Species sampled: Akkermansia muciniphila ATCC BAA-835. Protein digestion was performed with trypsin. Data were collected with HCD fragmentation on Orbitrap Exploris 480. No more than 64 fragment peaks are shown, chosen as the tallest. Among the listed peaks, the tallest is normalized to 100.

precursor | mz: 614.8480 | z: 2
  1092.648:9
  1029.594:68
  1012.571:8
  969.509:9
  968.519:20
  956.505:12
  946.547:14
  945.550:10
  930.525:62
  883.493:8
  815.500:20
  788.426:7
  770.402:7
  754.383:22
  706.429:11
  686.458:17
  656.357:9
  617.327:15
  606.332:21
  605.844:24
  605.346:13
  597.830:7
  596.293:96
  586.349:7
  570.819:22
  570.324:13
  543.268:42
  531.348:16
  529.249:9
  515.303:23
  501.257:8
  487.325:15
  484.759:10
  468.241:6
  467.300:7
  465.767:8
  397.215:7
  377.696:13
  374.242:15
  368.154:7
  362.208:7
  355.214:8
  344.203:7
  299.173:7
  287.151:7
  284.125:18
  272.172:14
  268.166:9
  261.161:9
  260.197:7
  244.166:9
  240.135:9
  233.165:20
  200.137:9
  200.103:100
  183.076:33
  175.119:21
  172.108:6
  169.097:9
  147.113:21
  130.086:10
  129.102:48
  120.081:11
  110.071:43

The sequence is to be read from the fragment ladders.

The precursor appears at m/z 614.8480 with charge 2+; its neutral mass is 1227.681 Da.

y ions read from the C-terminal end; the starting point is water plus a proton (19.018):
y1 147.113: +128.095 = K
y2 260.197: +113.084 = L/I
y3 374.242: +114.045 = N
y4 487.325: +113.083 = L/I
y6 686.458: +199.133 = a gap (could be A + K, in either order)
y7 815.500: +129.042 = E
y8 930.525: +115.025 = D
y9 1029.594: +99.069 = V
Difference between MH+ and the last y ion: 199.09 = a gap (could be A + Q, in either order)

The b series is read from the N-terminus and starts from a proton (1.007):
b2 200.103: +199.096 = a gap (could be A + Q, in either order)
b3 299.173: +99.070 = V
b(n) 969.509: +670.336 = an unread stretch
Spacing between the final b ion and MH+ minus water: 241.17 = a gap (could be K + L/I, in either order)

Combined: {199.096}VDE{199.133}LNLK. These steps give only the mass of each gap. Read L as L or I.

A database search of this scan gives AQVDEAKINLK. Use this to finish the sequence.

Gap 199.096 -> AQ (199.096)
Gap 199.133 -> AK (199.132)
The whole peptide comes to 1227.682 Da, against 1227.681 measured.

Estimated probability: 0.99
Assigned peaks: 129.102 is y1-H2O, 130.086 is y1-NH3, 147.113 is y1, 172.108 is a2, 183.076 is b2-NH3, 200.103 is b2, 260.197 is y2, 299.173 is b3, 374.242 is y3, 465.767 is y8++, 487.325 is y4, 515.303 is y9++, 570.324 is y10-H2O++, 570.819 is y10-NH3++, 605.844 is precursor-H2O++, 606.332 is precursor-NH3++, 686.458 is y6, 815.500 is y7, 930.525 is y8, 969.509 is b9, 1012.571 is y9-NH3, 1029.594 is y9
Likely also present: FITIHSTANPK (2+, m/z 614.84): 244.166 is y2, 261.161 is b2, 362.208 is b3, 617.327 is y6, 754.383 is y7, 968.519 is y9